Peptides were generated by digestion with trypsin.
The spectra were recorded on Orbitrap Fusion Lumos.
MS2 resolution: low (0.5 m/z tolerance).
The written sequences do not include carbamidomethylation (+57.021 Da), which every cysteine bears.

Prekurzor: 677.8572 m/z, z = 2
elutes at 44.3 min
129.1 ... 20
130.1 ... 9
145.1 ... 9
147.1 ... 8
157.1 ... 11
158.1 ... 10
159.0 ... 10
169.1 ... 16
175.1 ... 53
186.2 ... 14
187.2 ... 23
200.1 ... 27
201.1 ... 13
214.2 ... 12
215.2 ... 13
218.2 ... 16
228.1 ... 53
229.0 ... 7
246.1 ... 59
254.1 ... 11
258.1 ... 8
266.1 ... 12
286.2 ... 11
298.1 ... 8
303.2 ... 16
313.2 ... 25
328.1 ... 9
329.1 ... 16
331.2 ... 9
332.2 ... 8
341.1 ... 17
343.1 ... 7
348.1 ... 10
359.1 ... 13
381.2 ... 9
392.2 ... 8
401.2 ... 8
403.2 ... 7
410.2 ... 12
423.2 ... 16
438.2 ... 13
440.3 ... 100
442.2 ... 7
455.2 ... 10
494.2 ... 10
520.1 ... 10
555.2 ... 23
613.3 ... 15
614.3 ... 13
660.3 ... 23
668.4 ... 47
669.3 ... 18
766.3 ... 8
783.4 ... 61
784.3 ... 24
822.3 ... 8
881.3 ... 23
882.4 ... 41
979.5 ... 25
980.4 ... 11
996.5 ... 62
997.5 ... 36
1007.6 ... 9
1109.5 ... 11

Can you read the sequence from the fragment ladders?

Since the precursor at m/z 677.8572 has charge 2+, its neutral mass is 1353.700 Da.

Starting from water plus a proton (19.018), the y series reads from the C-terminus:
y1 175.1: +156.1 = R
y2 303.2: +128.1 = K/Q
y3 440.3: +137.1 = H
y4 555.2: +114.9 = D
y5 668.4: +113.2 = L/I
y6 783.4: +115.0 = D
y7 882.4: +99.0 = V
y8 996.5: +114.1 = N
y9 1109.5: +113.0 = L/I
Going from the last y ion to the whole peptide (MH+): 245.2 = perhaps M + N (order unknown)

b ions, from the N-terminus, starting at a proton (1.007):
b2 145.1: +144.1 = perhaps G + S (order unknown)
b3 246.1: +101.0 = T
b4 359.1: +113.0 = L/I

So far the sequence reads (144.1 Da)TLNVDLDH(K/Q)R, with masses in place of the unread parts. Read L as L or I.

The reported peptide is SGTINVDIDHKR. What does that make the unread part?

144.1: SG, 144.053 by calculation
Peptide mass: 1353.700 Da (calculated).

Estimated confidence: 99%
Interpreted peaks:
145.1  b2
157.1  y1-H2O
175.1  y1
218.2  a3
228.1  b3-H2O
246.1  b3
286.2  y2-NH3
303.2  y2
331.2  a4
341.1  b4-H2O
359.1  b4
392.2  y6²⁺
423.2  y3-NH3
440.3  y3
442.2  y7²⁺
455.2  b5-H2O
555.2  y4
668.4  y5
766.3  y6-NH3
783.4  y6
784.3  y6 iso1
882.4  y7
979.5  y8-NH3
980.4  y8-NH3 iso1
996.5  y8
997.5  y8 iso1
1109.5  y9